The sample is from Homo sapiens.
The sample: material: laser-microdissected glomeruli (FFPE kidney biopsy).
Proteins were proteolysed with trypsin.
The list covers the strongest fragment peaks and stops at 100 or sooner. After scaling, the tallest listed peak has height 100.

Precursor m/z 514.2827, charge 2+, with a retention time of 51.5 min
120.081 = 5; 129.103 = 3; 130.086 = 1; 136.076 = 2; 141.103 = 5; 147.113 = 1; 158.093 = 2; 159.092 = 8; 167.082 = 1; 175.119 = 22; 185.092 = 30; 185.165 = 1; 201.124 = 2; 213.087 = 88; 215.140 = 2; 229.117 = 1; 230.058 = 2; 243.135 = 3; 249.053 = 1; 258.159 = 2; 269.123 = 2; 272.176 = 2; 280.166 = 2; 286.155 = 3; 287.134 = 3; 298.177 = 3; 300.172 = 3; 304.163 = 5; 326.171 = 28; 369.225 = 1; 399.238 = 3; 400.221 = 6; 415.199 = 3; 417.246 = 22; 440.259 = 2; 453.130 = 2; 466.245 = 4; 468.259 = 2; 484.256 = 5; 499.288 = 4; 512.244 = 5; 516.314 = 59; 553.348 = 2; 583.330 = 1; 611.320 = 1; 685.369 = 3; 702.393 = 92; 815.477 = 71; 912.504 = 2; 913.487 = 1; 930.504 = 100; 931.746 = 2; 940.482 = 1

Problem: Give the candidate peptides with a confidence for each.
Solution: PDLWVLER (confidence 99%)

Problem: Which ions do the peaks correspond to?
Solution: y1-NH3 = 158.09 | immonium W = 159.09 | y1 = 175.12 | a2 = 185.09 | internal-DL-CO = 201.12 | b2 = 213.09 | internal-LE-CO = 215.14 | internal-DL = 229.12 | internal-LE = 243.14 | internal-LW-CO = 272.18 | y2-H2O = 286.16 | y2-NH3 = 287.13 | a3 = 298.18 | internal-LW = 300.17 | y2 = 304.16 | b3 = 326.17 | y3-H2O = 399.24 | y3-NH3 = 400.22 | internal-DLW = 415.20 | y3 = 417.25 | y4-NH3 = 499.29 | y4 = 516.31 | b5 = 611.32 | y5-NH3 = 685.37 | y5 = 702.39 | y6 = 815.48 | y7 = 930.50

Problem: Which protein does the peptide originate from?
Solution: Laminin subunit alpha-3 (LAMA3, Q16787), residues 166 to 173; the same sequence is also encoded elsewhere (other genes: 1).

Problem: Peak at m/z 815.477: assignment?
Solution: m/z: 815.477 | Ion: y6 | Description: the last 6 residues (LWVLER), charge 1+

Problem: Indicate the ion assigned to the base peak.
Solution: Identity of m/z 930.504: y7 - the last 7 residues (DLWVLER), charge 1+.

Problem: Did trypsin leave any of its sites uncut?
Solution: None.